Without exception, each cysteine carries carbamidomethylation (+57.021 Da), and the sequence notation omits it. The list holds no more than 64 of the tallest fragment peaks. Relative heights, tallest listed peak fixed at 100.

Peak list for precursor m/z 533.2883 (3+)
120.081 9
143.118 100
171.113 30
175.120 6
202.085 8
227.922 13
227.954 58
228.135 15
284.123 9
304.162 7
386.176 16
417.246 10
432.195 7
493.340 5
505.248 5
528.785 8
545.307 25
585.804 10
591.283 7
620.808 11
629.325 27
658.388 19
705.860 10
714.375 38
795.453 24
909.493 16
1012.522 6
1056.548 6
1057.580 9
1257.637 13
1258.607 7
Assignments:
Imm-F	120.08
a2	143.12
b2	171.11
y1	175.12
b3	228.14
y2	304.16
y3	417.25
y8++	528.79
y4	545.31
y9++	585.80
y10-NH3++	620.81
y10++	629.33
y5	658.39
y12-NH3++	705.86
y12++	714.38
y6	795.45
y7	909.49
y8	1056.55
y10	1257.64
Top hit: AVGISNFNHLQIER, 0.99
Molecular formula: C70H112N22O21; Calculated mass: 1596.8372 Da; Precursor error: +3.6 ppm; Intensity explained: 72%; Cleavages seen: 12 of 13; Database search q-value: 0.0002; Measured neutral mass: 1596.843 Da; Stretches of unproven order: A1-V2

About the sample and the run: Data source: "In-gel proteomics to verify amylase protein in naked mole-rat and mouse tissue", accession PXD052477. The study's record names Mus musculus and Heterocephalus glaber. Recorded for this sample: extract: in-gel tryptic digest. Proteins were cut into peptides with trypsin. The instrument was Orbitrap Exploris 480, and the fragmentation method was HCD.